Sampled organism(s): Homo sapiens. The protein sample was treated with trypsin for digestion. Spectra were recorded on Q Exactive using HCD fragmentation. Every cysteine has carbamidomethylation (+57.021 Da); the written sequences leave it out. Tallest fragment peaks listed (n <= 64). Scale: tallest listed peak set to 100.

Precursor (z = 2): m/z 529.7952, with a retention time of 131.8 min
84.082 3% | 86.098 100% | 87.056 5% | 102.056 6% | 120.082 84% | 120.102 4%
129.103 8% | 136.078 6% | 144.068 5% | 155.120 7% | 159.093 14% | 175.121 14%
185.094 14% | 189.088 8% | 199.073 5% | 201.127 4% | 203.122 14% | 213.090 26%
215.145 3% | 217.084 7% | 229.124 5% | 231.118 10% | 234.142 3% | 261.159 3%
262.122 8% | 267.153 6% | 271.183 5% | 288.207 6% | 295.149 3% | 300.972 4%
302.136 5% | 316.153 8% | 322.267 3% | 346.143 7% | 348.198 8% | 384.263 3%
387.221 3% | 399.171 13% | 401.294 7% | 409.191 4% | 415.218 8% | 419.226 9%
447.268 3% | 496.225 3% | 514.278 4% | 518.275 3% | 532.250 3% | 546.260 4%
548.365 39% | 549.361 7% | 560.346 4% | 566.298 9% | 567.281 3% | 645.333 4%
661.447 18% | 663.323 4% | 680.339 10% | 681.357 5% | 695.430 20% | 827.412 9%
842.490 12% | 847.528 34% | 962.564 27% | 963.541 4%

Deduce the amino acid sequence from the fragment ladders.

Precursor neutral mass is 1057.576 Da (m/z 529.7952, charge state 2+).

Stepping through the y ions from the C-terminus, beginning from water plus a proton (19.018):
y1 175.121: +156.103 = R
y2 288.207: +113.086 = L/I
y3 401.294: +113.087 = L/I
y4 548.365: +147.071 = F
y5 695.430: +147.065 = F
y6 842.490: +147.060 = F
Whole peptide (MH+) minus the last y ion: 216.09 = perhaps D + T, or E + S (order unknown)

Reading, N- to C-terminus: <gap 216.09>FFFLLR (unresolved stretches are given as masses). Read L as L or I.

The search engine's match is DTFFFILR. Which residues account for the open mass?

216.09 Da is DT, whose residues add up to 216.075.
Whole peptide: calculated 1057.560 Da, measured 1057.576.

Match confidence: high
Peak annotations: 175.121 y1, 288.207 y2, 401.294 y3, 548.365 y4, 695.430 y5, 842.490 y6, 217.084 b2, 271.183 y2-17, 384.263 y3-17, 199.073 b2-18, 346.143 b3-18, 189.088 a2, 267.153 int FF-28, 295.149 int FF, 86.098 imm. L/I, 120.082 imm. F